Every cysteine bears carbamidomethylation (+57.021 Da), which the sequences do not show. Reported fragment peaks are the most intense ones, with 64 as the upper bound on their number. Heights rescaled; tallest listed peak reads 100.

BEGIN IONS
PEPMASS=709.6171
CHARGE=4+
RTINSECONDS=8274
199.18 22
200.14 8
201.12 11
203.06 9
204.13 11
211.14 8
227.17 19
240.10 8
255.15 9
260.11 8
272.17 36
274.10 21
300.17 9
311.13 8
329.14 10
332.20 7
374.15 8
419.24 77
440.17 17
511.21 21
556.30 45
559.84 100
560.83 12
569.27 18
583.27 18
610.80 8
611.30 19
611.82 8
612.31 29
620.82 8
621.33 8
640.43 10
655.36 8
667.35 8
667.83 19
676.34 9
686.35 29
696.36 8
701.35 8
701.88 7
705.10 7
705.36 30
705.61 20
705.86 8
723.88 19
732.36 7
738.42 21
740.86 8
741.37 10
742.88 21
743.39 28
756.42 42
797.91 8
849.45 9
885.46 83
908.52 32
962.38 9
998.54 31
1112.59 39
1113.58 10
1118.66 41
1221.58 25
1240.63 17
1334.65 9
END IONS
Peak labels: y3 419.24 | y4 556.30 | y5 655.36 | y6 756.42 | y7 885.46 | y8 998.54 | y9 1112.59 | y10 1240.63 | y10++ 620.82 | y11++ 686.35 | y12++ 742.88 | b3 329.14 | b12++ 676.34 | y10-H2O++ 611.82 | y10-NH3++ 612.31 | b3-H2O 311.13 | b4-NH3 440.17 | b5-NH3 511.21 | b8-NH3 849.45 | b11-NH3 1221.58 | b11-H2O++ 610.80 | b12-NH3 1334.65 | b12-H2O++ 667.35 | b12-NH3++ 667.83 | b13-H2O++ 723.88 | precursor-H2O++++ 705.10 | precursor-NH3++++ 705.36 | internal IL-CO 199.18 | internal AK 200.14 | internal TV 201.12 | internal PL 211.14 | internal IL 227.17 | internal MQ 260.11 | internal MQN 374.15 | internal PLQED 583.27 | internal PLQEDI 696.36 | y10++ M+1 621.33 | precursor-NH3++++ M+1 705.61 | precursor-NH3++++ M+2 705.86 | y12++ M+1 743.39
Call: QAEQAKPLQEDILMQNIETVHPFR [very likely]
Formula: C124H199N35O39S
Calculated mass: 2834.4385 Da
Bond coverage: 11 of 23
Protein: PHD finger protein 3 (PHF3, Q92576)
Position in protein: 1732-1755

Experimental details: Origin (species): Homo sapiens. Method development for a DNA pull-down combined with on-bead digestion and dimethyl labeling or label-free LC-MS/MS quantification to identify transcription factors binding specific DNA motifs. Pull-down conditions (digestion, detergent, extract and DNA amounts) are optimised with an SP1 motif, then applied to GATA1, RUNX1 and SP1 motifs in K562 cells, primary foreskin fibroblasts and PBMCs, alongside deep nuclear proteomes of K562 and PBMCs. Sample conditions: strain: K562; treatment: none (nuclear proteome); extract: nuclear extract, FASP digest; method: label-free, SAX fractionation; fraction: SAX pH 4. The spectra were recorded with HCD fragmentation.